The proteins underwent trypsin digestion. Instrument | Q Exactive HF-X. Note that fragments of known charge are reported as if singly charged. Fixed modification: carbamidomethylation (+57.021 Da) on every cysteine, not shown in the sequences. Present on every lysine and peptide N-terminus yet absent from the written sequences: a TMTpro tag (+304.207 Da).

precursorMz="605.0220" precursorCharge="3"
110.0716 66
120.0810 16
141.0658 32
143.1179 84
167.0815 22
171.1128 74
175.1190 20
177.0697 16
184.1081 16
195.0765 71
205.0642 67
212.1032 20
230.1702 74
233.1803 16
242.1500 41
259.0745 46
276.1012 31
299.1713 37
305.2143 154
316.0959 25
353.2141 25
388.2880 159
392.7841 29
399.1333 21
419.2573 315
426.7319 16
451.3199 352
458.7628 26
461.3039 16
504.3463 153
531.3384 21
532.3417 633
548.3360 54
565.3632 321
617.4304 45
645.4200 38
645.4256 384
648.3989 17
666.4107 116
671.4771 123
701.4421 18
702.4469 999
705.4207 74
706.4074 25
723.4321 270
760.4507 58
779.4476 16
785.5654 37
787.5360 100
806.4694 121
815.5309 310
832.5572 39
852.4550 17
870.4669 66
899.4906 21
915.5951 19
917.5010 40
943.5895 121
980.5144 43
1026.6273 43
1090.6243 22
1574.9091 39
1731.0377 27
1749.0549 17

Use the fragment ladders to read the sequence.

Precursor at m/z 605.0220 and 3+, hence neutral mass 1812.044 Da.

y ladder as read from the C-terminus, with water plus a proton (19.018) as the base:
y1 451.3199: +432.3021 = K(+304.21)
y2 565.3632: +114.0433 = N
y3 666.4107: +101.0475 = T
y4 723.4321: +57.0214 = G
y5 870.4669: +147.0348 = M(+15.99)
How far from the last y ion to MH+? 942.58 = a gap, left open

The b ions, taken from the N-terminus, build up from a proton (1.007):
b1 419.2573: +418.2500 = N with the terminal +304.21
b2 532.3417: +113.0844 = L/I
b3 645.4256: +113.0839 = L/I
b4 702.4469: +57.0213 = G
b5 815.5309: +113.0840 = L/I
b6 943.5895: +128.0586 = Q
b7 1090.6243: +147.0348 = M(+15.99)

The matched sequence, NIIGLQM(ox)GTNK, has a theoretical mass of 1812.042 Da. These steps cannot tell L from I.

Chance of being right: 99%
Peak annotations: internal IG-CO 143.1179; internal IG 171.1128; internal M(ox)G-CO 177.0697; internal M(ox)G 205.0642; internal LQ 242.1500; internal QM(ox) 276.1012; internal GLQ 299.1713; tag ion 305.2143; y4-H2O++ 353.2141; b1+ 419.2573; y5-H2O++ 426.7319; y1+ 451.3199; a2+ 504.3463; b2+ 532.3417; y2-NH3+ 548.3360; y2+ 565.3632; a3+ 617.4304; b3+ 645.4256; y3-H2O+ 648.3989; y3+ 666.4107; b4+ 702.4469; y4-H2O+ 705.4207; y4-NH3+ 706.4074; y4+ 723.4321; a5+ 787.5360; y5-CH4SO+ 806.4694; b5+ 815.5309; y5-H2O+ 852.4550; y5+ 870.4669; a6+ 915.5951; b6+ 943.5895; y6-H2O+ 980.5144; b7-CH4SO+ 1026.6273; b7+ 1090.6243